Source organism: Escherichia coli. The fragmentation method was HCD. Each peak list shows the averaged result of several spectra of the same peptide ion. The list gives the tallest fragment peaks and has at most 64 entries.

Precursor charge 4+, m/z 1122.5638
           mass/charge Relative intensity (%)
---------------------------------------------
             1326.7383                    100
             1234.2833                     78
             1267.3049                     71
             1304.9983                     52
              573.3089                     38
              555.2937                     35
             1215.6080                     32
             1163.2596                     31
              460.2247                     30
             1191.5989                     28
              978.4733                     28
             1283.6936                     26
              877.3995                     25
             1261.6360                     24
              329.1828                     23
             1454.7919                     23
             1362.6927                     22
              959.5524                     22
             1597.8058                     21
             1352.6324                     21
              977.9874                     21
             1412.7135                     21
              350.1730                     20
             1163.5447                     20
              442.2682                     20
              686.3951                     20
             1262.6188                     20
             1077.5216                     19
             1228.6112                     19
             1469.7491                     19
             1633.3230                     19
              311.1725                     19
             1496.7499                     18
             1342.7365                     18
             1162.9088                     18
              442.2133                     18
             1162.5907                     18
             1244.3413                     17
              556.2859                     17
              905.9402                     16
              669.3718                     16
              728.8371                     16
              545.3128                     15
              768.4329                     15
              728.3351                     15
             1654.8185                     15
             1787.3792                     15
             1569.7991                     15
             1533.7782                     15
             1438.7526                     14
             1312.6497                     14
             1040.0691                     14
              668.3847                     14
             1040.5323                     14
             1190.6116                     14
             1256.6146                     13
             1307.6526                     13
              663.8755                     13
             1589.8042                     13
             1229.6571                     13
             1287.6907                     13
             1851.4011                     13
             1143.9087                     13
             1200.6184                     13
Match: MLNTLIVGASGYAGAELVTYVN(+0.98)RHPHMN(+0.98)ITALTVSAQSNDAGK 60%
Peak identities: 311.1725: int(LNT-H2O) | 329.1828: int(LNT) | 442.2133: b4-H2O | 442.2682: int(LNTL) | 460.2247: b4 | 545.3128: a5 | 555.2937: b5-H2O | 556.2859: b5-NH3 | 573.3089: b5 | 668.3847: b6-H2O | 669.3718: b6-NH3 | 686.3951: b6 | 768.4329: b7-NH3 | 877.3995: y9 | 978.4733: y19++ | 1040.5323: b11-NH3 | 1077.5216: y11 | 1163.2596: y33+++ | 1190.6116: y12 | 1261.6360: y13 | 1262.6188: y13 isotope | 1362.6927: y14 | 1589.8042: y30-H2O++